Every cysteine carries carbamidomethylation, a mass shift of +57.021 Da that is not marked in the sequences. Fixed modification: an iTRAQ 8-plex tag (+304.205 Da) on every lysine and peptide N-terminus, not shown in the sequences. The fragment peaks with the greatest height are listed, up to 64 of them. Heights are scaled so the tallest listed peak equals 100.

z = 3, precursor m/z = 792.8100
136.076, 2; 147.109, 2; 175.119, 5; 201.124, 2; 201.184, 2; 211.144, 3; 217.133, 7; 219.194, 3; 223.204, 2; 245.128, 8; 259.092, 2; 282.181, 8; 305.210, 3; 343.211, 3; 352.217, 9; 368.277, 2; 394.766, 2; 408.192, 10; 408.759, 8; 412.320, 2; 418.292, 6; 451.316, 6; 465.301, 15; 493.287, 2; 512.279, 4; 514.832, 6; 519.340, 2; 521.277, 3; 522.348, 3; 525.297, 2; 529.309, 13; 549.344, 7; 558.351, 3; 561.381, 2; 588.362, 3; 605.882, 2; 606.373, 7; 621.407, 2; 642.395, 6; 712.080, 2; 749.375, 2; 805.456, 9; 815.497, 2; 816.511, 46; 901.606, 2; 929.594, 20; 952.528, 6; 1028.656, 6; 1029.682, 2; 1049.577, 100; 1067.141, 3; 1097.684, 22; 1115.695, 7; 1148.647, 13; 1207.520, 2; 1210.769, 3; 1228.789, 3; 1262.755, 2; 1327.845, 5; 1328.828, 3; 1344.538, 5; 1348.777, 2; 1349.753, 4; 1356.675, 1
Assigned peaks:
- 175.119: y1
- 529.309: y5
- 642.395: y6
- 805.456: y7
- 952.528: y8
- 1049.577: y9
- 525.297: y9++
- 1148.647: y10
- 1348.777: y12
- 418.292: b1
- 519.340: b2
- 606.373: b3
- 816.511: b5
- 929.594: b6
- 1028.656: b7
- 1115.695: b8
- 1228.789: b9
- 1327.845: b10
- 512.279: y5-NH3
- 588.362: b3-H2O
- 1097.684: b8-H2O
- 1210.769: b9-H2O
- 901.606: a6
- 201.124: internal SI
- 211.144: internal PL
- 217.133: internal PF-CO
- 245.128: internal PF
- 408.192: internal PFY
- 521.277: internal PFYI
- 136.076: immonium Y
- 305.210: tag ion
Call: LTSPLIVSIVPFYIPSVAR - very high
Calculated mass: 2375.4135 Da; Intensity explained: 74%; Bonds covered: 14 of 18; From protein: Ethanolaminephosphotransferase (PHATRDRAFT_33864, B7FU30); Taxon: Phaeodactylum tricornutum

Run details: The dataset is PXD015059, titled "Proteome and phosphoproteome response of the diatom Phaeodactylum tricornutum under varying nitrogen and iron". Sample origin: Phaeodactylum tricornutum. Experimental condition: material: cells. Digestion protease: trypsin. The instrument in this experiment was LTQ Orbitrap Velos.